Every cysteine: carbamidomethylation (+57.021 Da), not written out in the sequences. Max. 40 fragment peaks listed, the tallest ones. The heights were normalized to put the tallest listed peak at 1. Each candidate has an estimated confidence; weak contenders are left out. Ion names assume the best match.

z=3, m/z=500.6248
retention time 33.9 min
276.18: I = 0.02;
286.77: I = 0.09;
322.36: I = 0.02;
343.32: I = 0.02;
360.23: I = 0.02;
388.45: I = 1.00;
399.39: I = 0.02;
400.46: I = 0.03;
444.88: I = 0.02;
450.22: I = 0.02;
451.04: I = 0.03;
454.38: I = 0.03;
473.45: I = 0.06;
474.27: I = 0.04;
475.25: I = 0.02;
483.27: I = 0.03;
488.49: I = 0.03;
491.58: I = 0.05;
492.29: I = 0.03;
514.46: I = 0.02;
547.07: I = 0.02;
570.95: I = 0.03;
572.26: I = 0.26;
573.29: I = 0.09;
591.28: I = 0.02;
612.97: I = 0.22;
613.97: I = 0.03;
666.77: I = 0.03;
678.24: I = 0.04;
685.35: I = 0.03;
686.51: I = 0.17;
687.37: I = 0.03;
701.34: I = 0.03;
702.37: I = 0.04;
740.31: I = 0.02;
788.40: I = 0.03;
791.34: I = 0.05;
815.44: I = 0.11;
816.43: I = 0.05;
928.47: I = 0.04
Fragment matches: 360.23 (y3 +GKR) | 572.26 (y5 +PD) | 286.77 (y5^2+) | 685.35 (y6 +I) | 450.22 (y8^2+ +TL) | 612.97 (y11^2+ +PLD) | 686.51 (y12^2+ +F) | 276.18 (b2 +KF) | 702.37 (b6) | 815.44 (b7 +L) | 928.47 (b8 +I) | 570.95 (b10^2+ +PD) | 573.29 (y5 isotope) | 816.43 (b7 isotope)
Candidates:
1. KFPLDTLIPDGKR	secure, 99%
Monoisotopic mass: 1498.8508 Da; Precursor mass error: +1.2 ppm; Bond coverage: 7 of 12; From protein: Vascular endothelial growth factor receptor 1 (FLT1, P17948); Position in protein: 171-183

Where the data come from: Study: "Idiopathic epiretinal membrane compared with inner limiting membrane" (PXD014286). The biological material was derived from Homo sapiens. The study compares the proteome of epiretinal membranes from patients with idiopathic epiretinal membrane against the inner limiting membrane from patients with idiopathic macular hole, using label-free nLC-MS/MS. Sample details: material: epiretinal membrane; clinical group: idiopathic epiretinal membrane. Proteolysis was carried out with trypsin. The instrument was Orbitrap Fusion, and the fragmentation method was CID. Fragment masses are of low resolution, good to about 0.5 m/z.